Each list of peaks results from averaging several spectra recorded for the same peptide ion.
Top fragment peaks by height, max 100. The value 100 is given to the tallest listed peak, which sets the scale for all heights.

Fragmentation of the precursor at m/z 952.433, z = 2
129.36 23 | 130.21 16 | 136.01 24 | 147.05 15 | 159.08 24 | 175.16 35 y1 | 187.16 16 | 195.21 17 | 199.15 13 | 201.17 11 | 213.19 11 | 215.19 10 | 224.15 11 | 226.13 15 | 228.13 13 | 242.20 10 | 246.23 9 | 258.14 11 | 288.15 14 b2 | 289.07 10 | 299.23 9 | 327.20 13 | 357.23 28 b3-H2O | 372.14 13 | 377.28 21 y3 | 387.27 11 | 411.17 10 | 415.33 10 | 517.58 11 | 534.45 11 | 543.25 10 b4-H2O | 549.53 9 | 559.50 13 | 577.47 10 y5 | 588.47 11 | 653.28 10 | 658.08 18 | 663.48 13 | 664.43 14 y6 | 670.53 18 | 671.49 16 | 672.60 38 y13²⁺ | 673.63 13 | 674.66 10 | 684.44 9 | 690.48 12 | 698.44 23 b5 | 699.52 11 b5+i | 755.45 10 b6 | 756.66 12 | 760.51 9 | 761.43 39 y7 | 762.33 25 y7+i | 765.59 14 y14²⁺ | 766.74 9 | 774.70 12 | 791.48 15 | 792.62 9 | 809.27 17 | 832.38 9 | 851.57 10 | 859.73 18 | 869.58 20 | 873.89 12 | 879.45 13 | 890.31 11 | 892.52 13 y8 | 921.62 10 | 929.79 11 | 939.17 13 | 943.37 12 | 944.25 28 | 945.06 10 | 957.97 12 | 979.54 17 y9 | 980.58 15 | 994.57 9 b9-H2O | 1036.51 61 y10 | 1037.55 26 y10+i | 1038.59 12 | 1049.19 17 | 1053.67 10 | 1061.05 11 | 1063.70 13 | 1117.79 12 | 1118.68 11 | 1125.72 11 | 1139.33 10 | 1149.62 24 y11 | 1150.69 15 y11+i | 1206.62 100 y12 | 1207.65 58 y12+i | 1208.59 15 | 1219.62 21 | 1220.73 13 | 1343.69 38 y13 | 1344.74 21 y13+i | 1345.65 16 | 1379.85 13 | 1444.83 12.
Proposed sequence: WTSWHGLGSMPSAEAMR
Confidence: confident, 99%
Mods: none
Intensity explained: 41%
Bonds covered: 13 of 16

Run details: Sampled organism(s): Zea mays. Method used for fragmentation: HCD. Fragment tolerance: 0.5 m/z.